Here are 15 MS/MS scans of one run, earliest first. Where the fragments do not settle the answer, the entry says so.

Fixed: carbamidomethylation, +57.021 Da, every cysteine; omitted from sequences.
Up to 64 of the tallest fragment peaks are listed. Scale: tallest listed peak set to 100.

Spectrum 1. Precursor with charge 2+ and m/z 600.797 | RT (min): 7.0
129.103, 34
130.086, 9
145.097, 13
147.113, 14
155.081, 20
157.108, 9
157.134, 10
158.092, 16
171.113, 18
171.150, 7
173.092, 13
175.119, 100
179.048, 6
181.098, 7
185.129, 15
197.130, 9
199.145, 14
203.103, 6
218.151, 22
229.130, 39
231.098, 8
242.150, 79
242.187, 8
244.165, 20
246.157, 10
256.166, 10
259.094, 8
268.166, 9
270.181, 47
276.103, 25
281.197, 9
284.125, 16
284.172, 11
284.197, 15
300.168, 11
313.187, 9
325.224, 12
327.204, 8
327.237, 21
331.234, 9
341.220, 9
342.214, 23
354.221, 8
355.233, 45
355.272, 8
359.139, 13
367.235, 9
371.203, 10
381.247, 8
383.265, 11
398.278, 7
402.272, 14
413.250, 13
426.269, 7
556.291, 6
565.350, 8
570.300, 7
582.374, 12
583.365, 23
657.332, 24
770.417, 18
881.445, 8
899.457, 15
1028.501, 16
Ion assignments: none made
Ranking: not identified

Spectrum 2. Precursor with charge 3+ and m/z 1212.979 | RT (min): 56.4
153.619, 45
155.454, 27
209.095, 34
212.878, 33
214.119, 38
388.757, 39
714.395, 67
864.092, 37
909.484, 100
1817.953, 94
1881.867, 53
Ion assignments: none made
Ranking: unknown

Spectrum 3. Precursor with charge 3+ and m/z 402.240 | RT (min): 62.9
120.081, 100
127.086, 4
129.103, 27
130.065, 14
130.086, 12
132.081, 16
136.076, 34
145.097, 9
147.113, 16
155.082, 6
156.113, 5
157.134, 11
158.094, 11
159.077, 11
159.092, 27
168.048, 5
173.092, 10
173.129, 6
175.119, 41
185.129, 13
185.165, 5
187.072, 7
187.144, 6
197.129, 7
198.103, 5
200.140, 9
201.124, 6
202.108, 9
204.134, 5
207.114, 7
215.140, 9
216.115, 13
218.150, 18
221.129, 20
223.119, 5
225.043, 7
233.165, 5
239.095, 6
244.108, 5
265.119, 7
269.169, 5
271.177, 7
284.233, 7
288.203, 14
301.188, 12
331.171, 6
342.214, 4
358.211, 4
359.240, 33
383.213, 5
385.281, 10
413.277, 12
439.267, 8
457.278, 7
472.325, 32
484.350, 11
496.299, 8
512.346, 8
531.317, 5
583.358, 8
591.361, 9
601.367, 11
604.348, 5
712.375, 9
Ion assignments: imm. F = 120.081; y1-NH3 = 158.094; y1 = 175.119; y2-NH3 = 271.177; y2 = 288.203; y5²⁺ = 301.188; y3-NH3 = 342.214; y3 = 359.240; b4-H2O = 439.267; b4 = 457.278; y4 = 472.325; y5-H2O = 583.358; y5 = 601.367; b5 = 604.348
Ranking:
1) KLQSFELALR 99%
Molecular formula: C55H93N15O15
Calculated monoisotopic mass: 1203.6976 Da

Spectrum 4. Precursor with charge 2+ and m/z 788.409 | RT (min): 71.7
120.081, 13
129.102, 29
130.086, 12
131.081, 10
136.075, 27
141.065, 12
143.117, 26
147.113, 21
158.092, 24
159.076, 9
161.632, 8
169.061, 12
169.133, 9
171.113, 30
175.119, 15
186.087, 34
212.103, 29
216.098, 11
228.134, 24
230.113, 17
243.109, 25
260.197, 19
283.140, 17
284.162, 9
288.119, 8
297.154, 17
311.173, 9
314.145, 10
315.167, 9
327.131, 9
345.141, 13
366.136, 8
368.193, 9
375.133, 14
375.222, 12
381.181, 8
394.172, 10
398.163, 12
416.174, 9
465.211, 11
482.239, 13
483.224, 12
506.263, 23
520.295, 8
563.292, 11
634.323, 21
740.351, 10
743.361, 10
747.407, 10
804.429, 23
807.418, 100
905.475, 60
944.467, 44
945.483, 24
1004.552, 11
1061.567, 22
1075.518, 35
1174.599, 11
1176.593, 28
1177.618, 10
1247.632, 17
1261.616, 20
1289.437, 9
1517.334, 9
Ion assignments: y1-H2O = 129.102; y1-NH3 = 130.086; a2 = 143.117; y1 = 147.113; b2 = 171.113; int AGT-H2O = 212.103; b3 = 228.134; int AGT = 230.113; y2 = 260.197; int TAN[Deamidated] = 288.119; b4-H2O = 311.173; int GVTG = 315.167; int GTAN[Deamidated] = 345.141; int QMD = 375.133; y3 = 375.222; y4 = 506.263; y5 = 634.323; y6 = 747.407; y7 = 804.429; y8 = 905.475; y9 = 1004.552; y10 = 1061.567; y11 = 1176.593; y12 = 1247.632
Ranking:
1) VAGTAN[Deamidated]GVTGIQMDIK 90%
Molecular formula: C66H114N18O24S
Calculated monoisotopic mass: 1574.7974 Da

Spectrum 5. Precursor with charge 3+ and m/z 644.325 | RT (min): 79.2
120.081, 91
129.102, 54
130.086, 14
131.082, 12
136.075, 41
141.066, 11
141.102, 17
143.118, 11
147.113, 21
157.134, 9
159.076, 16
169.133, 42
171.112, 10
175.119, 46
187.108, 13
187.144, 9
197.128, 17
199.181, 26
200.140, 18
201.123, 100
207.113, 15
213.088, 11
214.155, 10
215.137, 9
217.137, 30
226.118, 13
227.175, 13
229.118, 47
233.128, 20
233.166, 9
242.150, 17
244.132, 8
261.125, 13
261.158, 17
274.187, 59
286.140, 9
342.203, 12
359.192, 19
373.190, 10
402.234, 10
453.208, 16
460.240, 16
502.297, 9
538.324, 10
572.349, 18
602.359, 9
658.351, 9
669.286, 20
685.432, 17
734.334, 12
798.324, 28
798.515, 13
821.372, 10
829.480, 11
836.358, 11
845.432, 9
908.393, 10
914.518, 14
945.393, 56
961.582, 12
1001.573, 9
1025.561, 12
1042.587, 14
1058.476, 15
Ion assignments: imm. F = 120.081; imm. Y = 136.075; y1 = 175.119; y2 = 274.187; b6-NH3 = 658.351; y6 = 734.334; y7 = 821.372; y8 = 908.393
Ranking:
1) KLYVGNLSFSSTEDDVR as its M+1 isotope 75%

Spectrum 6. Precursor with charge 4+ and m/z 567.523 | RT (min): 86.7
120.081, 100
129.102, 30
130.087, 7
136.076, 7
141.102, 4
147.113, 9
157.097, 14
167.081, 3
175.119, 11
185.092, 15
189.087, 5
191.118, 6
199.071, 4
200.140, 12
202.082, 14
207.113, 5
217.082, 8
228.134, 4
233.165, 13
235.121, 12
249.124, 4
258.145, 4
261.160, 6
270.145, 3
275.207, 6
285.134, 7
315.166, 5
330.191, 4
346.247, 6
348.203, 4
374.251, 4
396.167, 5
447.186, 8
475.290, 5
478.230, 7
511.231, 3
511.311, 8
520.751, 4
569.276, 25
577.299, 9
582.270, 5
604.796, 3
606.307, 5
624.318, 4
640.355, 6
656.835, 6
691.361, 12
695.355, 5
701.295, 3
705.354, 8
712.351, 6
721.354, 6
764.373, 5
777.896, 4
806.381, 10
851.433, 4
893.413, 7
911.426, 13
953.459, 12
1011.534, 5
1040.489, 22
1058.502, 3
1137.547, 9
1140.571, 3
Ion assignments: imm. F = 120.081; y1-H2O = 129.102; y1-NH3 = 130.087; y1 = 147.113; int PS-CO = 157.097; int PS-H2O = 167.081; int PS = 185.092; int SE-CO = 189.087; int SE-H2O = 199.071; int AK = 200.140; int SE = 217.082; int PH = 235.121; y2 = 275.207; int HF = 285.134; b3-H2O = 330.191; y3 = 346.247; b3 = 348.203; int PSFD = 447.186; y4 = 475.290; int PHFE = 511.231; y9²⁺ = 520.751; y10²⁺ = 569.276; int PHFEA = 582.270; y11²⁺ = 604.796; b5-H2O = 606.307; b5 = 624.318; y6 = 691.361; b6 = 695.355; b7-H2O = 764.373; y7 = 806.381; b8-H2O = 893.413; b8 = 911.426; y8 = 953.459; y9 = 1040.489; b9 = 1058.502; y10 = 1137.547
Ranking:
1) LPHFEASEFAPSFDSEEAKK as its M+1 isotope 99%
Molecular formula: C103H148N24O34
Calculated monoisotopic mass: 2265.0590 Da
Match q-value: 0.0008

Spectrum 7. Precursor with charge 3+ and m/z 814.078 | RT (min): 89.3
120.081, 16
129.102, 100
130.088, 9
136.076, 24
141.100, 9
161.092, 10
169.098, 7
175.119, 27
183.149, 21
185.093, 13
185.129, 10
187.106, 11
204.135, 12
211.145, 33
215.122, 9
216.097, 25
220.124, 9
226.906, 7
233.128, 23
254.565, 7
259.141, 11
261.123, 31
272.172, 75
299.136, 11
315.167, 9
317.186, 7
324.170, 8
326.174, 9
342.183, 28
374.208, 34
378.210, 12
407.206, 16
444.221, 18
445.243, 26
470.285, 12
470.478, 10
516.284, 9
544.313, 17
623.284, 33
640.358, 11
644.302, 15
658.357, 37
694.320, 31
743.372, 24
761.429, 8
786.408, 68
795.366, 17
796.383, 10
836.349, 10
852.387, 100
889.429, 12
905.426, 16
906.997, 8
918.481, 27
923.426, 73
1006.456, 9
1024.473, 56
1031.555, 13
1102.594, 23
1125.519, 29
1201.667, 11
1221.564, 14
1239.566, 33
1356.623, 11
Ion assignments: imm. Y = 136.076; y1 = 175.119; int PL-CO = 183.149; int LA = 185.129; int PL = 211.145; int NT = 216.097; int PY-CO = 233.128; y2-NH3 = 259.141; int PY = 261.123; int VNT = 315.167; int PYL = 374.208; b7²⁺ = 378.210; y3 = 407.206; int PYLA = 445.243; b9²⁺ = 516.284; int PYLAV = 544.313; b6 = 658.357; y6 = 694.320; b15-NH3²⁺ = 786.408; y7 = 795.366; y8 = 852.387; b8 = 918.481; y9 = 923.426; y10-H2O = 1006.456; y10 = 1024.473; b9 = 1031.555; b10 = 1102.594; y11 = 1125.519; b11 = 1201.667; y12-H2O = 1221.564; y12 = 1239.566
Ranking:
1) ATKPLM[Oxidation]PYLAVNTTAGTGSE[Methyl]MTR 70%

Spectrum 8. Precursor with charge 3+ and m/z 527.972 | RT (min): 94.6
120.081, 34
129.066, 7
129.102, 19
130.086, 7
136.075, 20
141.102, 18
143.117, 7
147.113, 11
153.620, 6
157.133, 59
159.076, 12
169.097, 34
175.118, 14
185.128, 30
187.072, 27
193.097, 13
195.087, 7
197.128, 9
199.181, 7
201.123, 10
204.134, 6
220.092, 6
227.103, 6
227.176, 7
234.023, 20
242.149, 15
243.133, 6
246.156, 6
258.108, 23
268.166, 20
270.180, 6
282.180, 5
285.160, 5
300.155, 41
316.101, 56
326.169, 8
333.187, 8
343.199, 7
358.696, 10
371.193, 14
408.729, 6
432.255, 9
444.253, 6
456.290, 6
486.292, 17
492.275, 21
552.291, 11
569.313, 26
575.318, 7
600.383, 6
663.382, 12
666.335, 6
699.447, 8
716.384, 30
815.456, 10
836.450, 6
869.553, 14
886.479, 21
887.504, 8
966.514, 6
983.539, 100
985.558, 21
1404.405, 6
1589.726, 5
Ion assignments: imm. F = 120.081; int AG = 129.066; int PA-CO = 141.102; a2 = 157.133; int SA = 159.076; int PA = 169.097; y1 = 175.118; b2 = 185.128; int GE = 187.072; int LL-CO = 199.181; int LL = 227.176; b3 = 242.149; int EL = 243.133; y2 = 246.156; int AGE = 258.108; int PAV = 268.166; int LPA = 282.180; y5²⁺ = 285.160; int GEL = 300.155; y3 = 333.187; a4 = 343.199; y6²⁺ = 358.696; b4 = 371.193; y4 = 432.255; y9²⁺ = 492.275; y5-NH3 = 552.291; y5 = 569.313; y6 = 716.384; y7 = 815.456; y8 = 886.479; y9-NH3 = 966.514; y9 = 983.539
Ranking:
1) IAGELLPAVFHVSAR as its M+2 isotope 99%
Molecular formula: C73H118N20O19
Calculated monoisotopic mass: 1578.8882 Da
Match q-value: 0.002

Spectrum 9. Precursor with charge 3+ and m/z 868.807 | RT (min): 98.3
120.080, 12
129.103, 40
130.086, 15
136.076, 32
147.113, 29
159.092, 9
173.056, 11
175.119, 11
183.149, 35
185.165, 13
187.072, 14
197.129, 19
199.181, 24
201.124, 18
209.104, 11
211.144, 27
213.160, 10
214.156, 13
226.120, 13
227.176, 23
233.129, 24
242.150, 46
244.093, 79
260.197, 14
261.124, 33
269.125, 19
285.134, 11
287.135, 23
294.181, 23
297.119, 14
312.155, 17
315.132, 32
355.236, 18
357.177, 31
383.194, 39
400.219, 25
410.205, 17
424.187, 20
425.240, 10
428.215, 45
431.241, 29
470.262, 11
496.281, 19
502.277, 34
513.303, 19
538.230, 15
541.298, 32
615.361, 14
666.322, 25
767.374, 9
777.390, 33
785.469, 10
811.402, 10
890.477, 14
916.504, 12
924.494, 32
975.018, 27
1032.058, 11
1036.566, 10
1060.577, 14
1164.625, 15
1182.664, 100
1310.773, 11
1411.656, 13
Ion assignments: imm. F = 120.080; y1-H2O = 129.103; y1-NH3 = 130.086; imm. Y = 136.076; y1 = 147.113; int DG = 173.056; b2 = 187.072; int LL-CO = 199.181; int AH = 209.104; int LL = 227.176; int PY-CO = 233.129; int GAL = 242.150; b3 = 244.093; int PY = 261.124; int HF = 285.134; a4 = 287.135; y2 = 294.181; b4-H2O = 297.119; b4 = 315.132; int GALL = 355.236; int DGAL = 357.177; a5 = 400.219; b5-H2O = 410.205; int PYY = 424.187; b5 = 428.215; y3 = 431.241; y4 = 502.277; a6 = 513.303; int PYYN = 538.230; b6 = 541.298; y5 = 615.361; int PYYNK = 666.322; y7 = 785.469; y16²⁺ = 924.494; y17²⁺ = 975.018; y11 = 1182.664
Ranking:
1) ADGALLITPYYNKPTQAGLIAHFK as its M+2 isotope 99%
Molecular formula: C122H188N30O33
Calculated monoisotopic mass: 2601.3955 Da
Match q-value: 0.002

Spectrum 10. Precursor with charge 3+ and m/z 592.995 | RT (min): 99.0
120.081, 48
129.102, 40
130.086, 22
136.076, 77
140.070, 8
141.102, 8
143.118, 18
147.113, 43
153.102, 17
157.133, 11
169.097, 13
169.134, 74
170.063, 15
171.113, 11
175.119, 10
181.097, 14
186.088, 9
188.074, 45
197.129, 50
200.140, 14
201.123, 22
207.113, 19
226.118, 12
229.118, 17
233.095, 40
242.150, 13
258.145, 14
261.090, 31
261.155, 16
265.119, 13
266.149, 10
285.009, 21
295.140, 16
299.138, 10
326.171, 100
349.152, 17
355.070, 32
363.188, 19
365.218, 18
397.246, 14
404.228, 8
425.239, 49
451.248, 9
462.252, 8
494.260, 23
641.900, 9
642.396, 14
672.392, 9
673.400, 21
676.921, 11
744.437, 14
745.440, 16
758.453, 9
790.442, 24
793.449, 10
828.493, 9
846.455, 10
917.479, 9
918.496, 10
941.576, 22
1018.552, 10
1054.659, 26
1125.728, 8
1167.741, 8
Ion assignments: y1-H2O = 129.102; y1-NH3 = 130.086; imm. Y = 136.076; y1 = 147.113; a2 = 233.095; y2-H2O = 258.145; b2 = 261.090; int YAN = 349.152; y3 = 363.188; int PLVS = 397.246; y4 = 462.252; y6 = 672.392; y6 iso1 = 673.400; y12²⁺ = 676.921; y13²⁺ = 758.453; y7 = 828.493; y8 = 941.576; y9 = 1054.659; y10 = 1167.741
Ranking:
1) MEYANILLRPLVSEK as its M+1 isotope 99%
Molecular formula: C80H134N20O23S
Calculated monoisotopic mass: 1774.9651 Da
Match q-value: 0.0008

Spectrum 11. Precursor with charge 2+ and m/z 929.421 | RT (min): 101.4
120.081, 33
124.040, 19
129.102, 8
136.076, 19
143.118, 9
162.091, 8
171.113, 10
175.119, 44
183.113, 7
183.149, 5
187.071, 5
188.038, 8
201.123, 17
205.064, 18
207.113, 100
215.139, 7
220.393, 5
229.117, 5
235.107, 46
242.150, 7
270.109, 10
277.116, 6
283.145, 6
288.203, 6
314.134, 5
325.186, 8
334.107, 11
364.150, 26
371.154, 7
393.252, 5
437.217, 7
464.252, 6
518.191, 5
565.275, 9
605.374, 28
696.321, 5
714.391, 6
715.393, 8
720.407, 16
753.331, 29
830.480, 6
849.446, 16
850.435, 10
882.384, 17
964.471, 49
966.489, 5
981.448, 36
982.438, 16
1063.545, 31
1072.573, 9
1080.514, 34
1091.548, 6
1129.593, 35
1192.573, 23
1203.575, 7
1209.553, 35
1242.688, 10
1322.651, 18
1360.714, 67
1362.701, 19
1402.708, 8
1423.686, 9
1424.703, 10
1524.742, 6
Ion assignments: none made
Ranking: no peptide assigned

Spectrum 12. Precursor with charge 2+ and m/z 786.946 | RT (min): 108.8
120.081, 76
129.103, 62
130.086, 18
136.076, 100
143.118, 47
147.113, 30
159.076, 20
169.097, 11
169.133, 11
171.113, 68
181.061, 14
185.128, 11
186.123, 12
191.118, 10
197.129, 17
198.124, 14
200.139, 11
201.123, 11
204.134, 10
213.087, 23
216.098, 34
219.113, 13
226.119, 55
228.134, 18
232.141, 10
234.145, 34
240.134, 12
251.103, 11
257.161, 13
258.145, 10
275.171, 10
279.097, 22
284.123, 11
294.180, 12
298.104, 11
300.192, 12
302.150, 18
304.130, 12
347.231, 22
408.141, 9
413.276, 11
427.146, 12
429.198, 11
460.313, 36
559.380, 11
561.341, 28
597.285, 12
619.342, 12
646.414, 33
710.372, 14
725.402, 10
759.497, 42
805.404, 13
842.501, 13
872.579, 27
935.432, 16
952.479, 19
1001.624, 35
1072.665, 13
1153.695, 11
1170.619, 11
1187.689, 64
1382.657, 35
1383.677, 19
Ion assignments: y1-H2O = 129.103; y1-NH3 = 130.086; a2 = 143.118; y1 = 147.113; b2 = 171.113; y2 = 234.145; b3-H2O = 240.134; b3 = 258.145; int LSV = 300.192; y3 = 347.231; int ILSV = 413.276; int N[Deamidated]AEI = 429.198; y4 = 460.313; y5 = 559.380; y6 = 646.414; y7 = 759.497; y8 = 872.579; y9 = 1001.624; y10 = 1072.665; y11 = 1187.689
Ranking:
1) VASQN[Deamidated]AEILSVLLSK 90%
Molecular formula: C69H121N17O24
Calculated monoisotopic mass: 1571.8770 Da

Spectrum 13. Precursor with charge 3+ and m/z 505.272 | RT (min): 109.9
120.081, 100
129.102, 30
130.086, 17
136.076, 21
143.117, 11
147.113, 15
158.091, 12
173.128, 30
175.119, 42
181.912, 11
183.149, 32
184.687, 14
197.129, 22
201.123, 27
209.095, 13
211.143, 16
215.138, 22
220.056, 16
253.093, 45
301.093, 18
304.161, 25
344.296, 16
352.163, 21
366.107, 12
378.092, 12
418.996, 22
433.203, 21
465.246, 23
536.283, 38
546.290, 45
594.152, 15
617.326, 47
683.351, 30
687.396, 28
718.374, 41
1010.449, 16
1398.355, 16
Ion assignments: imm. F = 120.081; y1-NH3 = 158.091; y1 = 175.119; int LT-H2O = 197.129; int LT = 215.138; b2 = 253.093; y2 = 304.161; b3 = 352.163; b4 = 465.246; b5 = 536.283; y4 = 546.290; y5 = 617.326; b6 = 683.351; y6 = 718.374
Ranking:
1) HDVIAFLTAVE[Methyl]ER 50%

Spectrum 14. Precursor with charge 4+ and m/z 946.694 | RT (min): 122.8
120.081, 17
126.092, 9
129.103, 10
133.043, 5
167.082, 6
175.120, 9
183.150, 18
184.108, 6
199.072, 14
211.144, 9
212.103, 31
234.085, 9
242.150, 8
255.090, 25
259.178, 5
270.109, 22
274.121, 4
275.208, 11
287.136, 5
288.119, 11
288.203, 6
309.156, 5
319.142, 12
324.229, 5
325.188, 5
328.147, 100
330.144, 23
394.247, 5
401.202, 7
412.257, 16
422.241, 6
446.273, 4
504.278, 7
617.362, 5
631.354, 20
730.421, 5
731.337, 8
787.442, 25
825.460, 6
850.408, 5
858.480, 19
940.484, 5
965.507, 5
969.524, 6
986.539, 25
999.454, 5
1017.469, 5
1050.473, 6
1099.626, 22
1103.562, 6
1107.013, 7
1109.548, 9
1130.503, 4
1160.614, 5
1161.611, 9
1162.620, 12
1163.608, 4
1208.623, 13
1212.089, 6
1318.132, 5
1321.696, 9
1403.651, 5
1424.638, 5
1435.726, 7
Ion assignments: imm. F = 120.081; y1-H2O = 129.103; imm. C(cam) = 133.043; b2-H2O = 199.072; b3-H2O = 270.109; y2 = 275.208; b3 = 288.119; b4 = 401.202; b7 = 731.337; b10-H2O = 999.454; b10 = 1017.469; b11-H2O = 1130.503; y23²⁺ = 1318.132
Ranking:
1) DTALCGLGQTMPNPILSTMDTFANEYEAHVDDKK as its M+1 isotope 60%

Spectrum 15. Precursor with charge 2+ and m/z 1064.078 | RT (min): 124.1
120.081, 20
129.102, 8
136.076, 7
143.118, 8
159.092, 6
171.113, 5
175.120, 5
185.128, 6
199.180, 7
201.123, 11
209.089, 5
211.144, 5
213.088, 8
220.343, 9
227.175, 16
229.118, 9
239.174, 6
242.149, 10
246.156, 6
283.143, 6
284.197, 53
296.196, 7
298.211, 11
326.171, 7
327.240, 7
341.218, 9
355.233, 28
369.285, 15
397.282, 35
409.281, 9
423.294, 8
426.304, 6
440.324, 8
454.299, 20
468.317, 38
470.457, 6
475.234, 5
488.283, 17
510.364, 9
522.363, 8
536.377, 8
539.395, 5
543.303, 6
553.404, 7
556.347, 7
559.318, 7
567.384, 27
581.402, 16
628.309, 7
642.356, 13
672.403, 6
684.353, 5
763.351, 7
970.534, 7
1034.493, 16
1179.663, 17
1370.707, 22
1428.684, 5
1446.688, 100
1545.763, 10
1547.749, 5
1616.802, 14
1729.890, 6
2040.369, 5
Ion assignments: a2 = 143.118; b2 = 171.113; y1 = 175.120; y2 = 246.156; b3 = 284.197; int LIA = 298.211; a4 = 369.285; b4 = 397.282; y4 = 488.283; b5 = 510.364; a6 = 553.404; b6 = 581.402; y6 = 763.351; y9 = 1034.493; y13-H2O = 1428.684; y13 = 1446.688; y14 = 1545.763; y15 = 1616.802; y16 = 1729.890
Ranking:
1) GLILIAVPSLDTAVCDLEAR as its M+1 isotope 99%
Molecular formula: C93H160N24O30S
Calculated monoisotopic mass: 2125.1453 Da
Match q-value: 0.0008

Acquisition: Proteins were proteolysed with trypsin. Data were collected with HCD fragmentation on Q Exactive.